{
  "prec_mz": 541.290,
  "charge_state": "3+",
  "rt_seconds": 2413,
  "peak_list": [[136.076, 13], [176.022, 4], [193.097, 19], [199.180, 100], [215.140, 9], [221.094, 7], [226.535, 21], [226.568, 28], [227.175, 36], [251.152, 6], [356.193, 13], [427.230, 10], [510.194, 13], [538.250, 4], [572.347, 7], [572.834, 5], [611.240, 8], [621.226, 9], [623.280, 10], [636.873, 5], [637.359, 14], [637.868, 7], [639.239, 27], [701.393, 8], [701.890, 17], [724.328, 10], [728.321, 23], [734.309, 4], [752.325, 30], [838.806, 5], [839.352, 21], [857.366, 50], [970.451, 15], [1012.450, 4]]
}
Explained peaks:
* 572.347 = y9(2+)
* 636.873 = y10(2+) +E
* 701.393 = y11(2+) +E
* 221.094 = b2 +GY
* 193.097 = a2
* 136.076 = immonium Y
Leading candidate: GYEELSREELLRK (0.90)
Calculated monoisotopic mass: 1620.8471 Da
Matched intensity: 10%
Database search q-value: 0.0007

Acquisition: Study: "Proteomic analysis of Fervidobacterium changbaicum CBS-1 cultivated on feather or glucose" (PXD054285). Taxon: Fervidobacterium changbaicum. Recorded for this sample: strain: CBS-1; genome: CP026721. Proteolysis: trypsin. What were the spectra measured on? Orbitrap Exploris 480.